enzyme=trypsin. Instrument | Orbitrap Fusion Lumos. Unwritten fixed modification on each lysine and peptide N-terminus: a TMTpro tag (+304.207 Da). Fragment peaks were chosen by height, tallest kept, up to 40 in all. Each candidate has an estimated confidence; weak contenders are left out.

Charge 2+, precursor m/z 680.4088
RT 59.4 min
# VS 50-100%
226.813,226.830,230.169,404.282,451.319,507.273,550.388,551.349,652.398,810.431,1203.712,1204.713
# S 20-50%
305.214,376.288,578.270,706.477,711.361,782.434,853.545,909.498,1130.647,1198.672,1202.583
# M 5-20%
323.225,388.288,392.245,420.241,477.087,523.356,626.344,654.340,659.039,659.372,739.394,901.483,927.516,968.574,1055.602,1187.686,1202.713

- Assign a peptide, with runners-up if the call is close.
  SDFGVVK
Confidence in the match: almost certain, 99%

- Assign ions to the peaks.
  y1 +K = 451.319, y2 +V = 550.388, y4 +GV = 706.477, y5 +F = 853.545, y6 +D = 968.574, b1 +S = 392.245, b2 +D = 507.273, b3 +F = 654.340, b4 +G = 711.361, b5 +V = 810.431, b6 +V = 909.498, a3 = 626.344, a5 = 782.434, whole tag = 305.214

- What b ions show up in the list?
  b1, b2, b3, b4, b5 and b6.

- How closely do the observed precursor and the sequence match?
  Calculated m/z 680.4100 implies an error of -1.8 ppm.